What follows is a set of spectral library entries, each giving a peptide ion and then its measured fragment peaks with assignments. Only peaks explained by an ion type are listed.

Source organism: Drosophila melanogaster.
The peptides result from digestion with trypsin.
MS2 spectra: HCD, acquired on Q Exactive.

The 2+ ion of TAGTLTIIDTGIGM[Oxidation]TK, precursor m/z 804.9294
129.102|323 <y1-18>
130.087|167 <y1-17>
145.097|546 <a2>
147.113|438 <y1>
173.092|607 <b2>
212.102|222 <b3-18>
230.114|458 <b3>
248.160|166 <y2>
313.150|722 <b4-18>
331.161|484 <b4>
388.219|288 <y4-64>
395.195|147 <y3>
426.236|516 <b5-18>
452.217|684 <y4>
527.284|319 <b6-18>
558.324|214 <y6-64>
640.370|165 <b7-18>
659.374|339 <y7-64>
723.371|483 <y7>
774.398|453 <y8-64>
838.397|646 <y8>
887.482|635 <y9-64>
951.482|1000 <y9>
1000.567|286 <y10-64>
1064.566|426 <y10>
1101.614|557 <y11-64>
1165.612|672 <y11>
Confidence: 99%

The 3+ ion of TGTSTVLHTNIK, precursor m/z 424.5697
110.071|889 <immonium H>
129.102|994 <y1-18>
130.086|700 <y1-17>
131.081|920 <a2>
141.065|130 <b2-18>
147.113|1000 <y1>
159.076|815 <b2>
260.197|195 <y2>
306.676|217 <y5^2+>
329.144|190 <b4-18>
363.219|181 <y6^2+>
374.240|216 <y3>
412.753|127 <y7^2+>
463.274|127 <y8^2+>
466.240|255 <int. LHTN>
475.287|658 <y4>
506.789|120 <y9^2+>
594.334|243 <y5-18>
612.345|626 <y5>
725.427|533 <y6>
824.500|252 <y7>
925.547|159 <y8>
Confidence: 99%

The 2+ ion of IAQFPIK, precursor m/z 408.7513
101.071|184 <immonium Q>
120.081|131 <immonium F>
129.102|232 <y1-18>
130.086|180 <y1-17>
147.112|447 <y1>
157.133|500 <a2>
183.149|257 <int. PI-28>
185.128|195 <b2>
200.103|218 <int. AQ>
211.144|160 <int. PI>
217.133|43 <int. FP-28>
245.128|98 <int. FP>
248.138|47 <int. QF-28>
260.196|135 <y2>
276.133|32 <int. QF>
313.187|41 <b3>
339.238|43 <y3-18>
347.170|70 <int. AQF>
357.249|1000 <y3>
358.210|49 <int. FPI>
373.186|33 <int. QFP>
504.317|319 <y4>
615.349|188 <y5-17>
632.374|110 <y5>
686.383|30 <y6-17>
703.411|591 <y6>
Confidence: 99%